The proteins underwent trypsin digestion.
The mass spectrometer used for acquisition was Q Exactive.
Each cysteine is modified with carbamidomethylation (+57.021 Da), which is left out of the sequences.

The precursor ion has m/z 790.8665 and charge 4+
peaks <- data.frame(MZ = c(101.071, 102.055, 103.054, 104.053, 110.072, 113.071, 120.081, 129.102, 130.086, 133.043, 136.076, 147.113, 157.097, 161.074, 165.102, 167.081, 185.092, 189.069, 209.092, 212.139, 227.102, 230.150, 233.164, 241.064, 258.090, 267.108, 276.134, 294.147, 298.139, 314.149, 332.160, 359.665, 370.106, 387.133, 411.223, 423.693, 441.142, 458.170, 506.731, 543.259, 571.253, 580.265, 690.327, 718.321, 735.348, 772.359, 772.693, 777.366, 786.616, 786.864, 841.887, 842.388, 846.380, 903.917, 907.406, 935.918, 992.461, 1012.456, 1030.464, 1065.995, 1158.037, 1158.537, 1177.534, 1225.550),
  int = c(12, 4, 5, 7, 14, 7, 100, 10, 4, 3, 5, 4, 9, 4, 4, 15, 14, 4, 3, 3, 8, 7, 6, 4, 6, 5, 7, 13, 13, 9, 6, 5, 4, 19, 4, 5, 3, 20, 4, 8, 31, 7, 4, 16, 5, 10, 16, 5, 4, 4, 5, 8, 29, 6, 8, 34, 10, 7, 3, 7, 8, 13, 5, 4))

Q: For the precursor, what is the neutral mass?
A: With 1.00728 as the proton mass, (m/z − 1.00728) × 4 = 3159.437 Da.

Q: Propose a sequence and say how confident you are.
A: CPEALFQPSFLGMESAGIHESTYNSIM[Oxidation]K 0.99

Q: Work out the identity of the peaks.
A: 101.071 imm. Q | 102.055 imm. E | 104.053 imm. M | 110.072 imm. H | 120.081 imm. F | 129.102 y1-H2O | 130.086 y1-NH3 | 133.043 a1 | 136.076 imm. Y | 147.113 y1 | 157.097 int. PS-CO | 161.074 int. GM-CO | 167.081 int. PS-H2O | 185.092 int. PS | 189.069 int. GM | 209.092 int. PE-H2O | 227.102 int. PE | 230.150 y2-CH4SO | 258.090 b2 | 267.108 int. HE | 276.134 int. FQ | 294.147 y2 | 298.139 int. PEA | 314.149 int. PSF-H2O | 332.160 int. PSF | 387.133 b3 | 411.223 int. PEAL | 458.170 b4 | 543.259 a5 | 571.253 b5 | 690.327 a6 | 718.321 b6 | 772.359 y21 3+ | 772.693 y21 3+ iso1 | 777.366 y14 2+ | 841.887 y15 2+ | 842.388 y15 2+ iso1 | 846.380 b7 | 903.917 y17-CH4SO 2+ | 907.406 y16 2+ | 935.918 y17 2+ | 992.461 y18 2+ | 1012.456 b9-H2O | 1030.464 b9 | 1065.995 y19 2+ | 1158.037 y21 2+ | 1158.537 y21 2+ iso1 | 1177.534 b10 | 1225.550 y10

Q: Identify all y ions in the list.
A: y1, y2, y10, y14, y15, y16, y17, y18, y19 and y21.

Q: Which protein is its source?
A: Actin 1, putative (Bm9237, A0A1P6C3D2), residues 258 to 285; number of other genes with the same peptide: 1.